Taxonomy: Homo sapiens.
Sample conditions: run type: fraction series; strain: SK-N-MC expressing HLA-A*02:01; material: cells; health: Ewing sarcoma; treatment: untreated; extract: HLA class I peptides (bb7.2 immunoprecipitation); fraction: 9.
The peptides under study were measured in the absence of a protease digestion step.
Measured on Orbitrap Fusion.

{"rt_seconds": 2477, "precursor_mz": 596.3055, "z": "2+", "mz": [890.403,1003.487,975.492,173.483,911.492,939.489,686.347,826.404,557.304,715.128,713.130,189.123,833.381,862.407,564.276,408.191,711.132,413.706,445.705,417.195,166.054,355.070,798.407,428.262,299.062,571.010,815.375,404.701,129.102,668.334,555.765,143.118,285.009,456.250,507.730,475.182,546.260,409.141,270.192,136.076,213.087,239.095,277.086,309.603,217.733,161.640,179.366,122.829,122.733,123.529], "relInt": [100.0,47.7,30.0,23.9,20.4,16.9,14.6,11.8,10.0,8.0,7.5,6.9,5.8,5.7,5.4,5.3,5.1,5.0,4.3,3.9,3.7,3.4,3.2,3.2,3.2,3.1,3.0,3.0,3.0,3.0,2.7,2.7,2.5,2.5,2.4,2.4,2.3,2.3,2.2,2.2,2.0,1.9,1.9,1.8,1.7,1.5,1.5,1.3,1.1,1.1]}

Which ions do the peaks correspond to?
189.123 is y2 | 270.192 is b2 | 428.262 is b4 | 557.304 is b5 | 686.347 is b6 | 833.381 is b7 | 417.195 is b7^2 | 890.403 is b8 | 445.705 is b8^2 | 1003.487 is b9 | 668.334 is b6-H2O | 815.375 is b7-H2O | 408.191 is b7-H2O^2 | 826.404 is b8-CH4SO | 939.489 is b9-CH4SO | 862.407 is a8 | 975.492 is a9 | 277.086 is int(EM[+15.9949])

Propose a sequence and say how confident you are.
RLSAEEM[+15.9949]GLVA (0.99)

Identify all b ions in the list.
b2, b4, b5, b6, b7, b8 and b9.